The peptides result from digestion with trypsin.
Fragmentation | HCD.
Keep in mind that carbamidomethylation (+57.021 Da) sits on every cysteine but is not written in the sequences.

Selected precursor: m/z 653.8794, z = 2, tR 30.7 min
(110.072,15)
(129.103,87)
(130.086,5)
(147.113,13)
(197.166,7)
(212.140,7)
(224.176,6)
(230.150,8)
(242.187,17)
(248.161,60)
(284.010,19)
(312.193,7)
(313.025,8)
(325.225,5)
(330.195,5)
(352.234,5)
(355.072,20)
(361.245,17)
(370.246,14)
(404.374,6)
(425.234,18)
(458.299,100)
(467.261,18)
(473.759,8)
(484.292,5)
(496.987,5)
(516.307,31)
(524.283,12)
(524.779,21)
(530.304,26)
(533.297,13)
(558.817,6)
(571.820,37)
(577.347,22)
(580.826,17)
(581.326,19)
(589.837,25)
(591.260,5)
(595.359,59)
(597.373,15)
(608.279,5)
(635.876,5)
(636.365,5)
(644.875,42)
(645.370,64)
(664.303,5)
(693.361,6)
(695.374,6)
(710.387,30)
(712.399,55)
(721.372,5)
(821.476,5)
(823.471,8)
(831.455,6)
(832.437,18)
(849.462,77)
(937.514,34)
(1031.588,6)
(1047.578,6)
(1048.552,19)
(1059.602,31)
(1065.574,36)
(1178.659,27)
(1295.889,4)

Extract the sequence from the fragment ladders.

The precursor sits at m/z 653.8794 with charge 2+, so the neutral mass is 1305.744 Da.

The y-ion series, read from the C-terminus, with a start of 19.018 (water plus a proton):
y1 147.113: +128.095 = K
y2 248.161: +101.048 = T
y3 361.245: +113.084 = L/I
y4 458.299: +97.054 = P
y5 595.359: +137.060 = H
y6 710.387: +115.028 = D
y7 823.471: +113.084 = L/I
y8 937.514: +114.043 = N
y9 1065.574: +128.060 = Q
y10 1178.659: +113.085 = L/I
What is left from the last y ion to MH+: 128.09 = K

Series: b; read from: N-terminus; start: a proton (1.007):
b2 242.187: +241.180 = a gap that could be K + L/I
b3 370.246: +128.059 = Q
b4 484.292: +114.046 = N
b5 597.373: +113.081 = L/I
b6 712.399: +115.026 = D
b7 849.462: +137.063 = H
b9 1059.602: +210.140 = a gap that could be L/I + P
The whole peptide (MH+ - H2O) lies 229.14 above the last b ion, matching a gap that could be K + T

Assigned peptide KLQNIDHPLTK, theoretical mass 1305.740 Da. These steps cannot tell L from I.

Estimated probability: 0.99
Fragment annotation: 147.113: y1, 248.161: y2, 361.245: y3, 458.299: y4, 595.359: y5, 710.387: y6, 823.471: y7, 937.514: y8, 1065.574: y9, 1178.659: y10, 589.837: y10^2, 242.187: b2, 370.246: b3, 484.292: b4, 597.373: b5, 712.399: b6, 849.462: b7, 425.234: b7^2, 473.759: b8^2, 1059.602: b9, 530.304: b9^2, 580.826: b10^2, 129.103: y1-18, 130.086: y1-17, 230.150: y2-18, 577.347: y5-18, 693.361: y6-17, 1048.552: y9-17, 524.283: y9-18^2, 524.779: y9-17^2, 224.176: b2-18, 352.234: b3-18, 467.261: b4-17, 695.374: b6-17, 831.455: b7-18, 832.437: b7-17, 571.820: b10-18^2, 644.875: prec-18^2, 645.370: prec-17^2, 312.193: internal PLT, 110.072: imm(H), 581.326: b10^2 isotope